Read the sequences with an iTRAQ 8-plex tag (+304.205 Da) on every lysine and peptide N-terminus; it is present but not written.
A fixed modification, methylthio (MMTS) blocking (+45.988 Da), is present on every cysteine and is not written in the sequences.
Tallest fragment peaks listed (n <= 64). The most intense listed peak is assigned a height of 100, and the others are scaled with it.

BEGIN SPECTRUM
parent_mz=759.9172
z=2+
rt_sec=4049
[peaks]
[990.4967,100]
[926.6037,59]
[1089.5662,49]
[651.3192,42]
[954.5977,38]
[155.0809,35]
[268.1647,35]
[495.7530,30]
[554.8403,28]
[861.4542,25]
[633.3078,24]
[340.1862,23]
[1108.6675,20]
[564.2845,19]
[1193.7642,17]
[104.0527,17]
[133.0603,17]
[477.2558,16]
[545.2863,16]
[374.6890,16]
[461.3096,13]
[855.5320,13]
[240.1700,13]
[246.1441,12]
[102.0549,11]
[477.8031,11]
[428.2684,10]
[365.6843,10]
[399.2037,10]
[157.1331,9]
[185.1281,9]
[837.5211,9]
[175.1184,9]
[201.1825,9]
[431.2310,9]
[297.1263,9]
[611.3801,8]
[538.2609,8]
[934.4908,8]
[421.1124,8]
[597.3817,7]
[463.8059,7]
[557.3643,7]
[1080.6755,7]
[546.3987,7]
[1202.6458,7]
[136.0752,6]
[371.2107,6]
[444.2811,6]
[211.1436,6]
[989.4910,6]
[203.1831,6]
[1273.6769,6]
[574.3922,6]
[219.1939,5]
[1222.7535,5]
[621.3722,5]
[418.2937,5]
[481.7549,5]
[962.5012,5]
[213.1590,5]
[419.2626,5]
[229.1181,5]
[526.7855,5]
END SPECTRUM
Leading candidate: GDSSPLEVIAIN (very strong)
Elemental formula: C59[13C]7H111N16[15N]O23 | Monoisotopic mass: 1517.8244 Da | Termini: one end was not made by the enzyme
Peaks accounted for: y(1) 133.0603 | y(2) 246.1441 | b(2) 477.2558 | b(3) 564.2845 | b(4) 651.3192 | b(6) 861.4542 | b(7) 990.4967 | b(8) 1089.5662 | b(9) 1202.6458 | b(10) 1273.6769 | y(2)-NH3 229.1181 | b(4)-H2O 633.3078 | a(7) 962.5012 | PLE internal 340.1862 | immonium E 102.0549

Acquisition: The sample under study is from Triticum aestivum. Proteins were cut into peptides with trypsin. These spectra were measured on Q Exactive HF.